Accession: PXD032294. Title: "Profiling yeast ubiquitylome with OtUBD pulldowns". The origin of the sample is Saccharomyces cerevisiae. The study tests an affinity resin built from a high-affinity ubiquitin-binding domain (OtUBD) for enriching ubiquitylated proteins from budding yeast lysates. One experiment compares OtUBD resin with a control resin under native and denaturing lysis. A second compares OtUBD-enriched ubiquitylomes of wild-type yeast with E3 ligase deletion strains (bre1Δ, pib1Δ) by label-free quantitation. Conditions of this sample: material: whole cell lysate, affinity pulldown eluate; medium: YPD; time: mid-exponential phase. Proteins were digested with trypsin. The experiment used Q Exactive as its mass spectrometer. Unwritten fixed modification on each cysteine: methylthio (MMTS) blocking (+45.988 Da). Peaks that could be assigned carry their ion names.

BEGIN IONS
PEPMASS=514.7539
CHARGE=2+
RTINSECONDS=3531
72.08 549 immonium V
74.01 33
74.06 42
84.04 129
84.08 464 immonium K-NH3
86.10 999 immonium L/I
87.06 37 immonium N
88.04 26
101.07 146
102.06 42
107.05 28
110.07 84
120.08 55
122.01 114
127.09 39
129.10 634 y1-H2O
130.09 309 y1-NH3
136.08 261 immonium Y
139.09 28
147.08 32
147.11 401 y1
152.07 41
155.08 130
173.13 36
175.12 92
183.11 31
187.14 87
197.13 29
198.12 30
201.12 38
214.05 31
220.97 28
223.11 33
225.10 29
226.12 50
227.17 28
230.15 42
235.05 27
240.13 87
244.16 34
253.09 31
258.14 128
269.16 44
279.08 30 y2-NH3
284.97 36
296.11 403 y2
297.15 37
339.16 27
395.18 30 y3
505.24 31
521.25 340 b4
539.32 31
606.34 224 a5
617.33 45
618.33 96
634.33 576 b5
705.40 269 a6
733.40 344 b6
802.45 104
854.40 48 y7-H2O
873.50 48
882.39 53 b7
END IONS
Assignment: RYSNLVCK (prob. 0.95)
Modified residues: only the fixed ones | Formula: C43H73N13O12S2 | Matched intensity: 72% | Bonds covered: 4 of 7 | Protein: Small ribosomal subunit protein uS13A (RPS18A, P0CX55) | Species: Saccharomyces cerevisiae | Observed mass: 1027.493 Da | Residues whose order the peaks leave open: R1-N4